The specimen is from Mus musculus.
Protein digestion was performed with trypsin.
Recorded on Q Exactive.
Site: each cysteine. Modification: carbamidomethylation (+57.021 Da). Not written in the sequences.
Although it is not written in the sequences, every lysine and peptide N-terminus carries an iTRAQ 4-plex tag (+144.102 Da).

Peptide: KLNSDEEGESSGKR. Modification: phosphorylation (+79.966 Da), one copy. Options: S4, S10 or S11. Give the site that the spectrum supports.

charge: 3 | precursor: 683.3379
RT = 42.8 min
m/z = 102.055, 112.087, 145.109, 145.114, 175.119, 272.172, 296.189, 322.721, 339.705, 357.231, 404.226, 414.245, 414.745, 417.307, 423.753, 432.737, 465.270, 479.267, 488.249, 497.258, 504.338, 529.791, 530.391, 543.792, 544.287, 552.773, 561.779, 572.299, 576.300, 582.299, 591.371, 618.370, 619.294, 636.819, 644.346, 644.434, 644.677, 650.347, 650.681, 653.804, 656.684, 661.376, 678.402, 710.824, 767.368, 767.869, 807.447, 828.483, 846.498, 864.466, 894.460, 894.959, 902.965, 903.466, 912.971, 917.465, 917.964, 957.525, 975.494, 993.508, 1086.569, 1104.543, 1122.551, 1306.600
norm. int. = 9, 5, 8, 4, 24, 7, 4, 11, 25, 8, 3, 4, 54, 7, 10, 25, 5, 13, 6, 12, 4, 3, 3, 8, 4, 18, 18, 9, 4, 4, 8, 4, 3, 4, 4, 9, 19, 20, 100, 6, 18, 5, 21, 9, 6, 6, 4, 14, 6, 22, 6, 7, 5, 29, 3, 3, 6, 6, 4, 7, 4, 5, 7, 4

The modification is assigned to S4: KLNS(+79.97)DEEGESSGKR. Looking at y5(2+) at 339.705, y7(2+) at 432.737 and y7 at 864.466, the match is with S4, not with S10. Judged by y5(2+) at 339.705, y7(2+) at 432.737 and y7 at 864.466, the fit is to S4 and not to S11.

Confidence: 99%
Assignments: imm(E) = 102.055, imm(R-17) = 112.087, intact tag = 145.109, y1 = 175.119, y4(2+) = 296.189, b3(2+) = 322.721, y5(2+) = 339.705, b4-98(2+) = 357.231, y6(2+) = 404.226, b5-98(2+) = 414.745, b1 = 417.307, y7(2+) = 432.737, b6-98(2+) = 479.267, y8-18(2+) = 488.249, y8(2+) = 497.258, y3 = 504.338, b2 = 530.391, b7-98(2+) = 543.792, y9-18(2+) = 552.773, y9(2+) = 561.779, b8-98(2+) = 572.299, y4 = 591.371, y10(2+) = 619.294, b9-98(2+) = 636.819, b3 = 644.434, prec-98(3+) = 650.681, y11-98(2+) = 653.804, y5-17 = 661.376, y5 = 678.402, y12-98(2+) = 710.824, y13-98(2+) = 767.368, y13-98(2+) 13C = 767.869, y6 = 807.447, b5-98 = 828.483, y7 = 864.466, b6-98 = 957.525, y8-18 = 975.494, y8 = 993.508, b7-98 = 1086.569, y9-18 = 1104.543, y9 = 1122.551, y11-98 = 1306.600